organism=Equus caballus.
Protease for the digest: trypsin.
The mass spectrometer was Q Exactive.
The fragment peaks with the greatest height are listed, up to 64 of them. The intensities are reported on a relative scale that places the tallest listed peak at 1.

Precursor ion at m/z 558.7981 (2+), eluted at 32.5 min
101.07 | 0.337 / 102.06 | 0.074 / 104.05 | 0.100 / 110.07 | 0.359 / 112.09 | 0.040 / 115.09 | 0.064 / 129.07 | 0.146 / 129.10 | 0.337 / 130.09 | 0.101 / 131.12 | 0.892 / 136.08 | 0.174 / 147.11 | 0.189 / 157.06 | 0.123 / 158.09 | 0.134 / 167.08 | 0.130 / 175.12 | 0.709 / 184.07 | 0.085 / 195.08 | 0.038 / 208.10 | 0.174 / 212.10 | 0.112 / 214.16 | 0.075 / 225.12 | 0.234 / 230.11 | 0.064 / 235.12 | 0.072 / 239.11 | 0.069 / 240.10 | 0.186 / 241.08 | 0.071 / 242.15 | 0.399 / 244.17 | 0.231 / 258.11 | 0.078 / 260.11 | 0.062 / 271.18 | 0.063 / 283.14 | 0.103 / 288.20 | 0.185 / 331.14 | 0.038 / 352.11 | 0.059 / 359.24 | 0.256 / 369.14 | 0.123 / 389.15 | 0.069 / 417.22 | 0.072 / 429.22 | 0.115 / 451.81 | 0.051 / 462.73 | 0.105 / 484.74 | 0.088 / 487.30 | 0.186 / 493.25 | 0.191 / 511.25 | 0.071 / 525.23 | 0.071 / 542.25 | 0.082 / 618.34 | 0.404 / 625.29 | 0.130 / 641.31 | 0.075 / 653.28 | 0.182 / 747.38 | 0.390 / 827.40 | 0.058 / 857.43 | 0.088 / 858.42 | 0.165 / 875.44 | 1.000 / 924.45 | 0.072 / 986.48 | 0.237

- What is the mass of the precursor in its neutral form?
  In daltons, 1115.582, from (m/z − 1.00728) × 2.

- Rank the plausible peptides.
  * LQQEMQAIR (confidence 99%)

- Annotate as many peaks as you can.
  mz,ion
101.07,Q immonium
102.06,E immonium
104.05,M immonium
112.09,R-NH3 immonium
158.09,y1-NH3
175.12,y1
214.16,a2
225.12,b2-NH3
230.11,int(QE-CO)
240.10,int(QE-H2O)
242.15,b2
258.11,int(QE)
260.11,int(MQ)
271.18,y2-NH3
288.20,y2
331.14,int(MQA)
359.24,y3
389.15,int(QEM)
429.22,y7-H2O++
487.30,y4
493.25,y8-H2O++
618.34,y5
747.38,y6
857.43,y7-H2O
858.42,y7-NH3
875.44,y7
986.48,y8-NH3